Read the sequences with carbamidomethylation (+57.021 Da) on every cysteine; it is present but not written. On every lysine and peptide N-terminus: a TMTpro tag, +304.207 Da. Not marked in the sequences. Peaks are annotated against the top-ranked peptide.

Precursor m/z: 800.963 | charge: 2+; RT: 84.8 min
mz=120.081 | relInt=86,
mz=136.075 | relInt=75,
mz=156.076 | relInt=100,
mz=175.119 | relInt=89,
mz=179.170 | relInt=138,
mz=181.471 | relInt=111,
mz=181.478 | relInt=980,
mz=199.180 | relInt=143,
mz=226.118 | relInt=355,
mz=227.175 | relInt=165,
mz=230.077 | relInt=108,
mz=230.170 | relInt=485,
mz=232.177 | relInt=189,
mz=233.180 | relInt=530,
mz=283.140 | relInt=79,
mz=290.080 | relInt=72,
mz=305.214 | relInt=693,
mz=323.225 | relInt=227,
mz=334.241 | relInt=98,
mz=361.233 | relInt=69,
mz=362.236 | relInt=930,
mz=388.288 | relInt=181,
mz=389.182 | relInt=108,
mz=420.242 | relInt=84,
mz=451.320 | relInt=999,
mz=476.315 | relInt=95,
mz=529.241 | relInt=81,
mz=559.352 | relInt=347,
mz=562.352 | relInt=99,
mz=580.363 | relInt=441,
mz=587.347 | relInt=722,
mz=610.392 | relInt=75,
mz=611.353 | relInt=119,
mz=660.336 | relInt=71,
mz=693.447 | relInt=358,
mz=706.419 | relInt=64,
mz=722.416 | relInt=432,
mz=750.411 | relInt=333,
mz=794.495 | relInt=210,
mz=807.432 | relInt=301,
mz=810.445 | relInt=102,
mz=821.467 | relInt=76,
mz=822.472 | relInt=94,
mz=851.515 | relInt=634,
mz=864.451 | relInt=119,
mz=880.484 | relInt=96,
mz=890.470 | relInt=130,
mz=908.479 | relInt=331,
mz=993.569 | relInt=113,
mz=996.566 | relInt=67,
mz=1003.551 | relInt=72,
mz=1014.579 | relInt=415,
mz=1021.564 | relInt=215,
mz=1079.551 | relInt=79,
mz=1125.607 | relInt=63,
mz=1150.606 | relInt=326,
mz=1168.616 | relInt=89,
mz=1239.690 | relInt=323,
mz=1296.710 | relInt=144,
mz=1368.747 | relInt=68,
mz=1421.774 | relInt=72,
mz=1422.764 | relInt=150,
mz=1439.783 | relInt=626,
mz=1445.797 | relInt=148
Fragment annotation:
* 451.320 = y1 +K
* 580.363 = y2 +E
* 693.447 = y3 +L
* 794.495 = y4 +T
* 851.515 = y5 +G
* 1014.579 = y6 +Y
* 1239.690 = y8 +PQ
* 362.236 = b1 +G
* 587.347 = b3 +PQ
* 750.411 = b4 +Y
* 807.432 = b5 +G
* 908.479 = b6 +T
* 1021.564 = b7 +L
* 1150.606 = b8 +E
* 562.352 = y2-H2O
* 996.566 = y6-H2O
* 1125.607 = y7-NH3
* 890.470 = b6-H2O
* 1003.551 = b7-H2O
* 334.241 = a1
* 559.352 = a3
* 722.416 = a4
* 880.484 = a6
* 993.569 = a7
* 226.118 = internal PQ
* 389.182 = internal PQY
* 660.336 = internal PQYGTL
* 136.075 = Imm-Y
* 305.214 = tag ion
Ranking: {"GPQYGTLEK": "firm, 99%"}
Monoisotopic mass: 1599.9118 Da; Intensity explained: 61%; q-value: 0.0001; Order taken from the database: P2-Q3

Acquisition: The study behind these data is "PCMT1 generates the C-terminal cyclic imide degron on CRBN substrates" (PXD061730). Organisms in this study: Homo sapiens and Mus musculus. The study tests whether the enzyme PCMT1 forms the C-terminal cyclic imide degron recognised by cereblon (CRBN), and how PCMT1 and CRBN regulate substrates such as GLUL and PPA1. The deposited runs are high-pH fractions of one TMT-multiplexed proteome of hippocampus from wild-type and Crbn knockout mice, with 4 mice per genotype. The sample: run type: fraction series; material: hippocampus; tmt channels: wild type and Crbn knockout mice (4 each); fraction: 7. Proteolysis was carried out with trypsin. The peptide ions were fragmented by HCD; the mass spectrometer was Orbitrap Eclipse.